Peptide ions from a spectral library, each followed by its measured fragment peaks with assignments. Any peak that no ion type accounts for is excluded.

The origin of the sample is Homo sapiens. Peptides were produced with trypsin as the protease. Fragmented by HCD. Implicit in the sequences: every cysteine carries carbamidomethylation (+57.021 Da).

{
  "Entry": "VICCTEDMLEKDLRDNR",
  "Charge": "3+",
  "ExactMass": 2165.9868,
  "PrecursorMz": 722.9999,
  "mz": [102.05,133.04,175.12,185.16,213.16,231.10,272.13,274.12,289.16,321.07,337.19,373.19,385.22,404.19,422.11,458.75,645.33,652.28,656.35,673.37,689.98,690.31,702.84,703.35,767.37,788.39,809.38,817.89,888.90,889.40,897.90,916.49,939.92,968.92,969.40,969.91,977.92,1034.46,1034.96],
  "ab": [4.0,30.9,7.2,95.8,31.1,2.1,5.4,5.0,58.3,10.0,23.0,10.1,2.0,1.9,2.0,3.8,20.2,38.6,1.6,11.5,6.7,9.9,11.1,13.2,15.5,2.2,3.6,38.1,1.9,8.7,48.7,3.6,1.9,9.7,15.8,20.5,100.0,5.4,8.6],
  "assignment": ["immonium E","immonium C(cam)","y1+","a2+","b2+","internal TE","y2-NH3+","internal IC","y2+","internal CC","y5++","b3+","internal DLR","y3+","internal CCT","y7++","y10++","y15+++","y5-NH3+","y5+","y16+++","b11++","y11++","y11++ isotope","y12++","y6+","y13-NH3++","y13++","y14-H2O++","y14-NH3++","y14++","y7+","b15++","y15-H2O++","y15-NH3++","y15-NH3++ isotope","y15++","y16++","y16++ isotope"]
}
Confidence: 0.99

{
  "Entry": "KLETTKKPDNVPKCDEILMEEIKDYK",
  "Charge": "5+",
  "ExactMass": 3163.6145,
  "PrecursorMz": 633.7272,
  "mz": [102.05,104.05,129.10,130.09,136.08,147.11,228.13,242.19,310.17,415.26,528.26,553.29,584.79,627.85,628.35,628.66,630.33,666.35,701.42,704.04,704.38,743.33,763.37,779.37,795.42,924.46,955.97],
  "ab": [13.7,9.7,97.0,10.8,11.3,26.4,22.4,10.2,100.0,8.6,6.9,8.8,8.5,13.4,17.1,13.6,15.5,18.8,8.1,6.0,10.3,6.6,13.1,6.6,11.1,19.4,7.6],
  "assignment": ["immonium E","immonium M","y1-H2O+","y1-NH3+","immonium Y","y1+","b4-NH3++","b2+","y2+","b7++","y8++","y4+","y9++","b11++","b11++ isotope","b16+++","prec-NH3^5","b17+++","b6+","b18+++","b18+++ isotope","internal PKCDEI","y12++","y19+++","y6+","y7+","y15++"]
}
Confidence: 0.99

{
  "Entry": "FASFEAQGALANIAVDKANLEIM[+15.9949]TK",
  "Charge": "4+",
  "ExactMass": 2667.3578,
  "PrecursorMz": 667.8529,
  "mz": [101.07,102.05,120.08,191.12,219.11,242.15,288.13,299.17,306.14,348.15,364.15,370.21,564.24,582.25,653.29,674.87,731.42,781.34,788.44,815.44,820.35,821.35,823.96,838.37,880.50,891.39,892.37,909.40,936.00,944.53,1008.54,1022.49,1178.63,1277.70],
  "ab": [19.1,5.8,100.0,38.9,35.8,7.6,8.6,23.9,9.4,7.2,10.9,10.6,11.2,14.8,10.5,86.6,27.4,6.2,40.1,9.2,6.9,7.1,51.2,21.4,24.4,8.2,12.3,28.1,7.1,21.5,6.3,9.6,20.5,12.8],
  "assignment": ["immonium Q","immonium E","immonium F","a2+","b2+","internal GAL","b3-H2O+","internal LAN","b3+","internal FEA","internal SFE","internal QGAL","b5-H2O+","b5+","b6+","y12++","y13++","b7+","y14++","y15-NH3++","b8-H2O+","b8-NH3+","y15++","b8+","y16++","b9-H2O+","b9-NH3+","b9+","y18-NH3++","y18++","y19++","b10+","y10+","y11+"]
}
Confidence: 0.90